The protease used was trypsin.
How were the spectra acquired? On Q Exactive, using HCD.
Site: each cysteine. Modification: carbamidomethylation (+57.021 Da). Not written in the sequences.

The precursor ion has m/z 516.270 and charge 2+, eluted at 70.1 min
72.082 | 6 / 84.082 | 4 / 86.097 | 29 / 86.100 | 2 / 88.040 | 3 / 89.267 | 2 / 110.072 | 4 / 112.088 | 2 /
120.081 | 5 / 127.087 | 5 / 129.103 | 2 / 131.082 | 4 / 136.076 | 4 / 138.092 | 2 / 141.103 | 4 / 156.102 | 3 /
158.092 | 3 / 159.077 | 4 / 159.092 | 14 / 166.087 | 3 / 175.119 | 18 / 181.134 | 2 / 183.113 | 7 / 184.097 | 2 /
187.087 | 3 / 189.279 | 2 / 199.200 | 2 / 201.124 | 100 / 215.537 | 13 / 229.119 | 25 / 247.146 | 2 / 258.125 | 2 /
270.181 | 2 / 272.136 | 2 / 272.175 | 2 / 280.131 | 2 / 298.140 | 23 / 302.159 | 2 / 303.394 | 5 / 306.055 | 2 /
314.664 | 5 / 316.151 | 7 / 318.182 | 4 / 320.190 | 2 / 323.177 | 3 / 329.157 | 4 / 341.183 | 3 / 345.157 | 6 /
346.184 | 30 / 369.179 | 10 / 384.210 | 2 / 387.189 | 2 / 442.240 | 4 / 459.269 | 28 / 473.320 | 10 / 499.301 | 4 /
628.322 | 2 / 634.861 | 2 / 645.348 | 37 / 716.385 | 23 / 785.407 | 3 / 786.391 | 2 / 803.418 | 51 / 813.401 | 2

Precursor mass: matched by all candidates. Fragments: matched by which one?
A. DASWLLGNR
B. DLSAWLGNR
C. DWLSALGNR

B = DLSAWLGNR.

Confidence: 0.99
Annotation: {"imm L/I": 86.097, "a1": 88.040, "imm R-NH3": 112.088, "int SA-CO": 131.082, "y1-NH3": 158.092, "int SA": 159.077, "imm W": 159.092, "y1": 175.119, "a2": 201.124, "b2": 229.119, "int AW": 258.125, "y2-NH3": 272.136, "b3-H2O": 298.140, "y5-NH3++": 314.664, "b3": 316.151, "y5++": 323.177, "y3-NH3": 329.157, "int SAW": 345.157, "y3": 346.184, "b4-H2O": 369.179, "b4": 387.189, "y4-NH3": 442.240, "y4": 459.269, "y5-NH3": 628.322, "y5": 645.348, "y6": 716.385, "y7-H2O": 785.407, "y7-NH3": 786.391, "y7": 803.418}